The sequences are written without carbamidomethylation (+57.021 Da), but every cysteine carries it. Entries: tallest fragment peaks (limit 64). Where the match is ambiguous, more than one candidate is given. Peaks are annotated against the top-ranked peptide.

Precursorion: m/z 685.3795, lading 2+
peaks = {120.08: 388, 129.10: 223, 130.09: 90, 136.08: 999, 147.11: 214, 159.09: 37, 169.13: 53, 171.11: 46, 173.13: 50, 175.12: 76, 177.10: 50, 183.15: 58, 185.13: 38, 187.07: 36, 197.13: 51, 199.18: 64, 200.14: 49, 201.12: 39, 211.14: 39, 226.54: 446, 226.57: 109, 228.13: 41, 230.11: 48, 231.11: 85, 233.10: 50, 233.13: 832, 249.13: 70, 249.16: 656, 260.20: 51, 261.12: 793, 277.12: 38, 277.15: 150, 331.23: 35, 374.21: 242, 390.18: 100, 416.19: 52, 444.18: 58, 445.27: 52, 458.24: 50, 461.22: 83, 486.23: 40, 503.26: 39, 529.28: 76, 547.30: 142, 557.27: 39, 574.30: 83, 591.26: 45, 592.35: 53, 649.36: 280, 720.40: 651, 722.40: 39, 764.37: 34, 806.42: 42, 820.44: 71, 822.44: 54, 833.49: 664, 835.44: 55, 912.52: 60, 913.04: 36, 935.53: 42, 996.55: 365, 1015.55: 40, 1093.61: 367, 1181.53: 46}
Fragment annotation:
* 147.11 = y1
* 260.20 = y2
* 331.23 = y3
* 445.27 = y4
* 592.35 = y5
* 649.36 = y6
* 720.40 = y7
* 833.49 = y8
* 996.55 = y9
* 1093.61 = y10
* 547.30 = y10++
* 277.15 = b2
* 374.21 = b3
* 129.10 = y1-H2O
* 130.09 = y1-NH3
* 249.16 = a2
* 183.15 = internal LP-CO
* 185.13 = internal IA
* 211.14 = internal LP
* 233.13 = internal PY-CO
* 261.12 = internal PY
* 390.18 = internal AGFN
* 120.08 = Imm-F
* 136.08 = Imm-Y
First choice: YLPYIAGFNAIK
P(correct): 0.99
Chemical formula: C68H100N14O16
Mass error: +0.2 ppm
Matched intensity: 75%
Bonds covered: 10 of 11
Protein: Riboflavin transporter (Ferpe_0094, H9U9R3)
Protein's organism: Fervidobacterium pennivorans
Observed mass: 1368.744 Da
Order not shown by the fragments: Y1-L2

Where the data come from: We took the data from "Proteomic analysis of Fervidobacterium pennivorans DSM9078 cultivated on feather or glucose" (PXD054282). Species sampled: Fervidobacterium pennivorans DSM 9078. The study asks which enzymes the thermophilic anaerobe Fervidobacterium pennivorans DSM 9078 uses to degrade chicken feather keratin. Cells were grown with feather or glucose as the sole carbon source, and both the cellular proteome and the exoproteome were analysed by label-free shotgun proteomics. Sample details: strain: DSM 9078; genome: CP003260. Proteins were subjected to digestion with trypsin. The mass spectrometer was Orbitrap Exploris 480.